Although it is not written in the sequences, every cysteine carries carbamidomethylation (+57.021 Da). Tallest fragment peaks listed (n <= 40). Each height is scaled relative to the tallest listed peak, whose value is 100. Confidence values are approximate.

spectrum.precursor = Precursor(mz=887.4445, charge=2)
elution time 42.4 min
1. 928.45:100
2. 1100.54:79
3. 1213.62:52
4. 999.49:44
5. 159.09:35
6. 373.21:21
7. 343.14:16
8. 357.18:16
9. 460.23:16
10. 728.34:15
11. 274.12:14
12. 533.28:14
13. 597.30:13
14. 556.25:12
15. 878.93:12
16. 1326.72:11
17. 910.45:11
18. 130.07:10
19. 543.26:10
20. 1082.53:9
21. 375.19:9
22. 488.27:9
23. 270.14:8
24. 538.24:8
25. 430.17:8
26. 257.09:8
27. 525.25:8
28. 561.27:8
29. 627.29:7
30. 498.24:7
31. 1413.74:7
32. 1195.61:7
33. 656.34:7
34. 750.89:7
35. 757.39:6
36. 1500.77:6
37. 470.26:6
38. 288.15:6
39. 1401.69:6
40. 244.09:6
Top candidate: WSSSLLTAPSFHSPEK 0.99
Calculated monoisotopic mass: 1772.8733 Da
Matched intensity: 85%
Bond coverage: 9 of 15
Neutral mass: 1772.874 Da
Stretches of unproven order: W1-S2, P9-F11, H12-S13, P14-K16
Marked peaks: imm W = 159.09 | int. TAP = 270.14 | b2 = 274.12 | int. SSL = 288.15 | b3-H2O = 343.14 | int. TAPS = 357.18 | y3 = 373.21 | int. SSSL = 375.19 | b4-H2O = 430.17 | a5 = 533.28 | b5-H2O = 543.26 | int. PSFHS = 556.25 | b5 = 561.27 | y5 = 597.30 | b6-H2O = 656.34 | y14++ = 750.89 | b7-H2O = 757.39 | precursor-NH3++ = 878.93 | y8-H2O = 910.45 | y8 = 928.45 | y9 = 999.49 | y10-H2O = 1082.53 | y10 = 1100.54 | y11-H2O = 1195.61 | y11 = 1213.62 | y12 = 1326.72 | b13 = 1401.69 | y13 = 1413.74 | y14 = 1500.77

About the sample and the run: Organism of origin: Homo sapiens. The proteins were cleaved with trypsin. How were the ions fragmented? By HCD.